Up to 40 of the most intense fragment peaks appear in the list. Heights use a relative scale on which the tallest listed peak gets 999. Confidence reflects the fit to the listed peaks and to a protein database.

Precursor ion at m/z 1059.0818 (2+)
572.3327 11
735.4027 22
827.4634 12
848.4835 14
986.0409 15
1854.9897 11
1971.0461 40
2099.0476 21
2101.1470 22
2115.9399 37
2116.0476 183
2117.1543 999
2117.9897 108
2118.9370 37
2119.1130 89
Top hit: DIKDIKNEVVDIYPTQVK (very likely)
Chemical formula: C95H157N23O31
Calculated mass: 2116.1416 Da
Cleavages seen: 5 of 17
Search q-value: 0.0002
Protein: T9SS C-terminal target domain-containing protein (D1632_17690, A0A3M7L7F5)
Residues: 194-211
Taxon: Chryseobacterium nematophagum
Observed mass: 2116.149 Da
What each peak is: 572.3327 [y(5)], 735.4027 [y(6)], 827.4634 [b(7)], 848.4835 [y(7)], 986.0409 [b(17)++], 1971.0461 [b(17)], 2117.1543 [parent]

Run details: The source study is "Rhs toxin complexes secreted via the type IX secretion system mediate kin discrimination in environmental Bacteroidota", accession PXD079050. Sampled organism(s): Chryseobacterium nematophagum. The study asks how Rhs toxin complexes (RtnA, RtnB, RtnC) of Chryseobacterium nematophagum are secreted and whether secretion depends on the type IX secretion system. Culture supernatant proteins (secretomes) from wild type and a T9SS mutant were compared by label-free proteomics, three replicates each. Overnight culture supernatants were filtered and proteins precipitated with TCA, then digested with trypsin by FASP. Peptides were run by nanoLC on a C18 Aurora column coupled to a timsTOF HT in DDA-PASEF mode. Sample conditions: material: culture supernatant (secreted proteins); time: overnight culture; extract: TCA precipitation. Enzyme: trypsin. MS used: timsTOF HT.